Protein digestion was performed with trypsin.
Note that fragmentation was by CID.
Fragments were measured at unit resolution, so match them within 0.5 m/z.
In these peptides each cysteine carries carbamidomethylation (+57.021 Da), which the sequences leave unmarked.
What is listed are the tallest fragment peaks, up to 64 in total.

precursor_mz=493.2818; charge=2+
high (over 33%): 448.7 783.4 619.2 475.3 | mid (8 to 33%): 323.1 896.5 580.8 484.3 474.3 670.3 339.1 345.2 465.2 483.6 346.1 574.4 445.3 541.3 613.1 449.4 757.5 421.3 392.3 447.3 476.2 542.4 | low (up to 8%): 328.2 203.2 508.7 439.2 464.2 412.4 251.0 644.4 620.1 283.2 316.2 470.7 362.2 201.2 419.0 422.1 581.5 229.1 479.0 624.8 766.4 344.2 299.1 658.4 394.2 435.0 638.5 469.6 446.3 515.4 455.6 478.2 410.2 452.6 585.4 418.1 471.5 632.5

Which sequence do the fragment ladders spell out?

A precursor at m/z 493.2818 with charge 2+ means a neutral mass of 984.549 Da.

y series, read from the C-terminus, starting from water plus a proton (19.018):
y2 203.2: +184.2 = a gap that could be A + L/I, or P + S
y3 316.2: +113.0 = L/I
y4 445.3: +129.1 = E
y5 574.4: +129.1 = E
MH+ exceeds the last y ion by 411.2, corresponding to a gap, not read here

With a proton (1.007) as the starting point, the b ladder from the N-terminus reads:
b? 299.1: +298.1 = a gap, not read here
b? 412.4: +113.3 = L/I
b? 541.3: +128.9 = E
b? 670.3: +129.0 = E
b? 783.4: +113.1 = L/I
b? 896.5: +113.1 = L/I
From the final b ion to the full peptide (MH+, water subtracted): 71.0 = A

The steps fix {298.1}LEELLA, where a mass stands for residues that they leave open. L = Leu or Ile.

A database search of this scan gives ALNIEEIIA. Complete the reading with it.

ALN accounts for the 298.1 gap (calc. 298.164).
The peptide's calculated mass is 984.549 Da.

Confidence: secure, 99%
Matched peaks:
| m/z | ion |
|---|---|
| 203.2 | y2 |
| 316.2 | y3 |
| 445.3 | y4 |
| 574.4 | y5 |
| 299.1 | b3 |
| 412.4 | b4 |
| 541.3 | b5 |
| 670.3 | b6 |
| 783.4 | b7 |
| 896.5 | b8 |
| 394.2 | b4-H2O |
| 766.4 | b7-NH3 |
| 484.3 | p-H2O^2+ |
| 446.3 | y4 M+1 |